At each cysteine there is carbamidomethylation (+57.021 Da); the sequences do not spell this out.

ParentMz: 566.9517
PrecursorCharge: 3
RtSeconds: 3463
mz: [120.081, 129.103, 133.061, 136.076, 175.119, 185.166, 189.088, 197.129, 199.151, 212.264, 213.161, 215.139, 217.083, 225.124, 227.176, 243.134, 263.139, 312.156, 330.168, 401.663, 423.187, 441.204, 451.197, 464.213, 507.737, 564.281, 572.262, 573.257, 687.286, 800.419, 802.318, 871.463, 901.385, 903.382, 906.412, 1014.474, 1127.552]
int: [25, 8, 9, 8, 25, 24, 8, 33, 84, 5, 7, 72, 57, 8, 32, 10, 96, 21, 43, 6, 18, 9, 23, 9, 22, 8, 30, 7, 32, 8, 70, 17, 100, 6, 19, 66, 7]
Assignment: ELSELIIVDDMHER
Conf.: 99%
Formula: C72H119N19O26S | Calculated mass: 1697.8294 Da | Error: +2.3 ppm | Explained intensity: 66% | Bond coverage: 9 of 13 | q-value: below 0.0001 | Protein match: Cytokinin riboside 5'-monophosphate phosphoribohydrolase (BruAb1_0461, Q57ES8) | Residues: 83-96 | Taxon: Brucella abortus | Observed mass: 1697.833 Da
Fragment annotation:
m/z 175.119: y1
m/z 185.166: int(IV-CO)
m/z 189.088: int(SE-CO)
m/z 213.161: int(IV)
m/z 215.139: a2
m/z 217.083: int(SE)
m/z 225.124: b2-H2O
m/z 227.176: int(LI)
m/z 243.134: b2
m/z 312.156: b3-H2O
m/z 330.168: b3
m/z 401.663: y6²⁺
m/z 441.204: b4-H2O
m/z 451.197: y7²⁺
m/z 507.737: y8²⁺
m/z 564.281: y9²⁺
m/z 572.262: y4
m/z 687.286: y5
m/z 802.318: y6
m/z 901.385: y7
m/z 1014.474: y8
m/z 1127.552: y9

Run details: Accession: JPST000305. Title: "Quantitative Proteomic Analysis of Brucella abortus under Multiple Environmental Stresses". The sample originates from Brucella abortus. Brucella abortus was exposed for 3 h to seven single stresses (serum, nutrient starvation, acid/heat/salt/osmotic, peroxide/nitric oxide, oxygen deficiency, iron limitation, polymyxin B) and a combined multi-stress, then compared with a control grown in tryptic soy broth. Label-free proteomics quantified the proteome changes, with two biological and two technical replicates per condition. Cells were washed, sonicated in lysis buffer, then proteins were reduced, alkylated and trypsin-digested in solution. Nano-LC C18, 195 min gradient, Q Exactive HF, data-dependent top-15 HCD, label-free quantification with Proteome Discoverer/SEQUEST. Conditions of this sample: strain: 104-M; material: cells. The proteins had been digested by trypsin.